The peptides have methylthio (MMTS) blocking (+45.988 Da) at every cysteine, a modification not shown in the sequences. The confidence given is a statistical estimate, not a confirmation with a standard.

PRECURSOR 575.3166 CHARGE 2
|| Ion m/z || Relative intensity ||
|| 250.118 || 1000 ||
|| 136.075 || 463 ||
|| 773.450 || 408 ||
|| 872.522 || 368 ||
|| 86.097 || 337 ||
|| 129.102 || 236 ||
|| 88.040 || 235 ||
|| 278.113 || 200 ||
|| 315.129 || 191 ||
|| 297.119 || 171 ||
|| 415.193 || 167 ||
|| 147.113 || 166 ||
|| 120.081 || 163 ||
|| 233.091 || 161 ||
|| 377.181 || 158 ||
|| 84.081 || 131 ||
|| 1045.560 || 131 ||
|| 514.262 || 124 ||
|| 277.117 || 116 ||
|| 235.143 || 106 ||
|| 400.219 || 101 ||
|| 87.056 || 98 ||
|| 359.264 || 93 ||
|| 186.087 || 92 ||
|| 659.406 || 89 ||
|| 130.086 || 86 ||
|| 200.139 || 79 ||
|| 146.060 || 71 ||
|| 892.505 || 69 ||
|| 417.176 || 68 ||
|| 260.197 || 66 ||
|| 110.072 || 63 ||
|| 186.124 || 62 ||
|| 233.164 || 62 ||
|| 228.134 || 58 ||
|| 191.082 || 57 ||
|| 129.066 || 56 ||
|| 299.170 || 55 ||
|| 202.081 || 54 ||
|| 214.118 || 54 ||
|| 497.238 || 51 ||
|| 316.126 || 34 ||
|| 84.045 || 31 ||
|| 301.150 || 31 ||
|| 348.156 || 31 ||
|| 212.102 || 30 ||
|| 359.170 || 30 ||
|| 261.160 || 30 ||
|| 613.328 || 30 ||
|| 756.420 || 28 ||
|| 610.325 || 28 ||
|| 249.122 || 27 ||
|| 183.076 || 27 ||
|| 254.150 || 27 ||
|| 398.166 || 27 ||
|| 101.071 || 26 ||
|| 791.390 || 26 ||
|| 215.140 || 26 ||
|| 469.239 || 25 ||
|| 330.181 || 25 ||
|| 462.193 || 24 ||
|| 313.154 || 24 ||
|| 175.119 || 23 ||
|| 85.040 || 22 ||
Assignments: 147.113 [y1 +K] | 260.197 [y2 +L] | 359.264 [y3 +V] | 659.406 [y6 +SNV] | 773.450 [y7 +N] | 872.522 [y8 +V] | 278.113 [b2 +NY] | 377.181 [b3 +V] | 129.102 [y1-H2O] | 130.086 [y1-NH3] | 756.420 [y7-NH3] | 359.170 [b3-H2O] | 87.056 [a1] | 250.118 [a2] | 186.124 [int(VN-CO)] | 202.081 [int(NS)] | 214.118 [int(VN)] | 301.150 [int(VNS)] | 316.126 [int(NSN)] | 400.219 [int(SNVV)] | 415.193 [int(VNSN)] | 84.081 [imm. K-NH3] | 86.097 [imm. L/I] | 136.075 [imm. Y]
Candidates, best first:
#1 NYVNSNVVLK - 99%
Elemental formula: C51H84N14O16; Monoisotopic mass: 1148.6190 Da; Error: -0.3 ppm; Intensity explained: 62%; Cleavages seen: 6 of 9; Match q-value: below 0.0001; Protein: Tricalbin-2 (TCB2, P48231); Organism: Saccharomyces cerevisiae; Neutral mass: 1148.619 Da; Stretches of unproven order: N1-Y2, S5-V7

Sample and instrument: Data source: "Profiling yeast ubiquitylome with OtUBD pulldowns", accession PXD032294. The sample derives from Saccharomyces cerevisiae. Sample conditions: material: whole cell lysate, affinity pulldown eluate; medium: YPD; time: mid-exponential phase. Enzymatic digestion was performed using trypsin. Mass spectrometer used: Q Exactive.